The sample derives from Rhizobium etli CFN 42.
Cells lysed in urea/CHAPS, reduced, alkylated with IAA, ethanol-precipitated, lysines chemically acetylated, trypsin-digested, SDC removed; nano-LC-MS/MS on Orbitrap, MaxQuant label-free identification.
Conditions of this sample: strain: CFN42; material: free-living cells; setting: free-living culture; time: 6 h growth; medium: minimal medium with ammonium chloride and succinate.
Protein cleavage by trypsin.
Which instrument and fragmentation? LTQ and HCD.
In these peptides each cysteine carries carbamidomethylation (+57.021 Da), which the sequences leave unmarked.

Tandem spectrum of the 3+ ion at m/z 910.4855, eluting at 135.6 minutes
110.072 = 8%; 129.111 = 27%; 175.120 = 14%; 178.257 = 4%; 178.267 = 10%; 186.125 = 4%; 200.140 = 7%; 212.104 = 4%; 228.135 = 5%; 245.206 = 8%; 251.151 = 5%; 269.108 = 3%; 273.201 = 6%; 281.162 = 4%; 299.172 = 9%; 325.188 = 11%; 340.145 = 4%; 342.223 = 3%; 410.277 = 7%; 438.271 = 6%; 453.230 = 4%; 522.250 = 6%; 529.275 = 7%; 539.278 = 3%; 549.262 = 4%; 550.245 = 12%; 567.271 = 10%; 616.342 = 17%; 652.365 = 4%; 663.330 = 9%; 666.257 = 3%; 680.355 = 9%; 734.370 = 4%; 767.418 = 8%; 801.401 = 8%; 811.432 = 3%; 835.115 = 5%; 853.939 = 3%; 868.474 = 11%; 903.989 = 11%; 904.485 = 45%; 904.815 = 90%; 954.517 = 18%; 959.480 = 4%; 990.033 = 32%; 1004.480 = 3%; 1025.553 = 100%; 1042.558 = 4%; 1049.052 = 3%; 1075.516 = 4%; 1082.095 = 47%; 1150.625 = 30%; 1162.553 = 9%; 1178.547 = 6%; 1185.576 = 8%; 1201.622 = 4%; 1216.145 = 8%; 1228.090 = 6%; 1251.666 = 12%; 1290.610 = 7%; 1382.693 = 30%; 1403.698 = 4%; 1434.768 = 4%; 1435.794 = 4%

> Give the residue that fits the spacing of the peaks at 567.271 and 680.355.
Here the gap is 113.084, a match for leucine or isoleucine (L/I) with its residue mass of 113.084.

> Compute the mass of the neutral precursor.
Take the m/z, subtract 1.00728, multiply what remains by 3, and you get 2728.435 Da.

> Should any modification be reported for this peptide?
Modifications to report: none.

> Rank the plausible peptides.
QVAMHIAATAPLAIRPEEVDAAVAER
Chance of being right: 99%

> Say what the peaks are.
110.07 -> immonium H | 175.12 -> y1 | 200.14 -> a2 | 228.14 -> b2 | 251.15 -> int(HI) | 269.11 -> int(MH) | 281.16 -> b3-H2O | 299.17 -> b3 | 340.15 -> int(AMH) | 453.23 -> int(AMHI) | 539.28 -> a5 | 549.26 -> b5-H2O | 550.25 -> b5-NH3 | 567.27 -> b5 | 616.34 -> y6 | 652.37 -> a6 | 663.33 -> b6-NH3 | 680.36 -> b6 | 734.37 -> b7-NH3 | 811.43 -> y15-NH3^2 | 868.47 -> y16^2 | 903.99 -> y17^2 | 904.49 -> prec-H2O^3 | 904.82 -> prec-NH3^3 | 954.52 -> y18^2 | 959.48 -> y9 | 990.03 -> y19^2 | 1025.55 -> y20^2 | 1049.05 -> b20-NH3^2 | 1082.10 -> y21^2 | 1150.63 -> y22^2 | 1185.58 -> y11 | 1216.15 -> y23^2 | 1251.67 -> y24^2

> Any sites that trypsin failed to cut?
Zero.